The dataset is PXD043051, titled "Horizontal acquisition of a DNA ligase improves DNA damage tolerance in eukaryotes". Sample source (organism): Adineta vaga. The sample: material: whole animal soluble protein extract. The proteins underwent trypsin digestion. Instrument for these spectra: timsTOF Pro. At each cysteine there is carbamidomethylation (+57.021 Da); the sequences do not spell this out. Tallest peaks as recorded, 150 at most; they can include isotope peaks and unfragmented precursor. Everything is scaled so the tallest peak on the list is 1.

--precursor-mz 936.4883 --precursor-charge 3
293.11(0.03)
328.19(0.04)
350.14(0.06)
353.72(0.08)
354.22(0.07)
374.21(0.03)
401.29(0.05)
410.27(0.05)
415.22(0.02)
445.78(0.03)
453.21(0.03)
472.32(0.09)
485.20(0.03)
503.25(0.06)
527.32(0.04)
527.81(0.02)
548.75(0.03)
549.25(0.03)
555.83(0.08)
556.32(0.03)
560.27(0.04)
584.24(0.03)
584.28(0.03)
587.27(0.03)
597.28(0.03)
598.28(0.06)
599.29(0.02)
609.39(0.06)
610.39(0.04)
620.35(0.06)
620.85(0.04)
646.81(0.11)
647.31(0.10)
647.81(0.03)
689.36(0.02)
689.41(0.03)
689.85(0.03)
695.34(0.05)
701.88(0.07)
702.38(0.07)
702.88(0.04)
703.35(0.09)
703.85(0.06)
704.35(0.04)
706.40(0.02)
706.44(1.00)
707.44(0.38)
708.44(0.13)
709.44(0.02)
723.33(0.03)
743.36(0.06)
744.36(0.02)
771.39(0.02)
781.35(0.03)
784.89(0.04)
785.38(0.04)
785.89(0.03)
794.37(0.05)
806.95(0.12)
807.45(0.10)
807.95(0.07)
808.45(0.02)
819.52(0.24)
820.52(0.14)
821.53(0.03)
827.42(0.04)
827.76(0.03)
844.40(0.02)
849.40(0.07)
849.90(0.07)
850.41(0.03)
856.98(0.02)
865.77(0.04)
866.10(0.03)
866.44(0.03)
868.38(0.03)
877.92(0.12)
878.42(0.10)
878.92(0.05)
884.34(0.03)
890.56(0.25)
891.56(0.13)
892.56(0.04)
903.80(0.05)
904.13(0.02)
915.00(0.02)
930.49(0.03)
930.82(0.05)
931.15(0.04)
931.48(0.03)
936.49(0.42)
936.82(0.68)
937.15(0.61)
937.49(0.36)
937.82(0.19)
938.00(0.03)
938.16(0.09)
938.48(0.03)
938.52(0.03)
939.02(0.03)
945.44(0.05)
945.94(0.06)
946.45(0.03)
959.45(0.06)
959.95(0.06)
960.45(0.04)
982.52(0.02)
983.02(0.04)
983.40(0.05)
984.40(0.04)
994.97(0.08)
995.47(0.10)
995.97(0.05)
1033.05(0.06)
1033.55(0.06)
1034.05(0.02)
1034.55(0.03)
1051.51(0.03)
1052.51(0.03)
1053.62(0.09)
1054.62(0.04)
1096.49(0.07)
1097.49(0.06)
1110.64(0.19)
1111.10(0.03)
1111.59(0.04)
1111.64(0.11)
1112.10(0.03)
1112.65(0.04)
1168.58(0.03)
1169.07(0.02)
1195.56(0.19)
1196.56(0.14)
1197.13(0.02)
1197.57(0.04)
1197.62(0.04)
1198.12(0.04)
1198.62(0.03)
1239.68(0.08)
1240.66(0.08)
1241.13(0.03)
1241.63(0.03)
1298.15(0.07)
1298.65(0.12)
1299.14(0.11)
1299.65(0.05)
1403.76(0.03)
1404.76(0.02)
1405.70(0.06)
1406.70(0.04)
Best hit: VLDSGDGVTHDVPIYEGYALPHAILR
Confidence: 99%
Formula: C127H195N33O39
Theoretical neutral mass: 2806.4290 Da
Precursor error: +5.0 ppm
Cleavage: one end was not made by the enzyme
Stretches of unproven order: V1-L2, G5-D6, G7-V8, H10-D11, I24-R26
Assigned peaks: y3 401.29, y4 472.32, y5 609.39, y6 706.44, y6²⁺ 353.72, y7 819.52, y7²⁺ 410.27, y8 890.56, y8²⁺ 445.78, y9 1053.62, y9²⁺ 527.32, y10 1110.64, y10²⁺ 555.83, y11 1239.68, y11²⁺ 620.35, y12²⁺ 701.88, y14²⁺ 806.95, y17²⁺ 982.52, y18²⁺ 1033.05, y20²⁺ 1111.10, y22²⁺ 1197.13, y23³⁺ 827.42, y24²⁺ 1298.15, y24³⁺ 865.77, b3 328.19, b4 415.22, b6 587.27, b8 743.36, b9 844.40, b11 1096.49, b11²⁺ 548.75, b12 1195.56, b12²⁺ 598.28, b13²⁺ 646.81, b14 1405.70, b14²⁺ 703.35, b15²⁺ 784.89, b16²⁺ 849.40, b17²⁺ 877.92, b18²⁺ 959.45, b19²⁺ 994.97, b20²⁺ 1051.51, y6-NH3 689.41, prec-H2O³⁺ 930.49, prec³⁺ 936.49, int(YE) 293.11, int(YEG) 350.14, int(PIY) 374.21, int(VTHD) 453.21, int(PIYE) 503.25, int(PIYEG) 560.27, int(PIYEGY) 723.33, y6²⁺ M+1 354.22, b11²⁺ M+1 549.25, y10²⁺ M+1 556.32, y5 M+1 610.39, y11²⁺ M+1 620.85, b13²⁺ M+1 647.31, b13²⁺ M+2 647.81, y12²⁺ M+1 702.38, y12²⁺ M+2 702.88, b14²⁺ M+1 703.85, b14²⁺ M+2 704.35, y6 M+1 707.44, y6 M+2 708.44, y6 M+3 709.44, b8 M+1 744.36, b15²⁺ M+1 785.38, b15²⁺ M+2 785.89, y14²⁺ M+1 807.45, y14²⁺ M+2 807.95, y14²⁺ M+3 808.45, y7 M+1 820.52, y7 M+2 821.53, y23³⁺ M+1 827.76, b16²⁺ M+1 849.90, b16²⁺ M+2 850.41, y24³⁺ M+1 866.10, y24³⁺ M+2 866.44, b17²⁺ M+1 878.42, b17²⁺ M+2 878.92, y8 M+1 891.56, y8 M+2 892.56, prec-H2O³⁺ M+1 930.82, prec-H2O³⁺ M+2 931.15, prec-H2O³⁺ M+3 931.48, prec³⁺ M+1 936.82, prec³⁺ M+2 937.15, prec³⁺ M+3 937.49, b18²⁺ M+1 959.95, b18²⁺ M+2 960.45, y17²⁺ M+1 983.02, b19²⁺ M+1 995.47, b19²⁺ M+2 995.97, y18²⁺ M+1 1033.55, y18²⁺ M+2 1034.05, y18²⁺ M+3 1034.55, y9 M+1 1054.62, b11 M+1 1097.49, y20²⁺ M+1 1111.59, y10 M+1 1111.64, y20²⁺ M+2 1112.10, y10 M+2 1112.65, b12 M+1 1196.56, b12 M+2 1197.57, y22²⁺ M+1 1197.62, y22²⁺ M+2 1198.12, y22²⁺ M+3 1198.62, y24²⁺ M+1 1298.65, y24²⁺ M+2 1299.14, y24²⁺ M+3 1299.65, b14 M+1 1406.70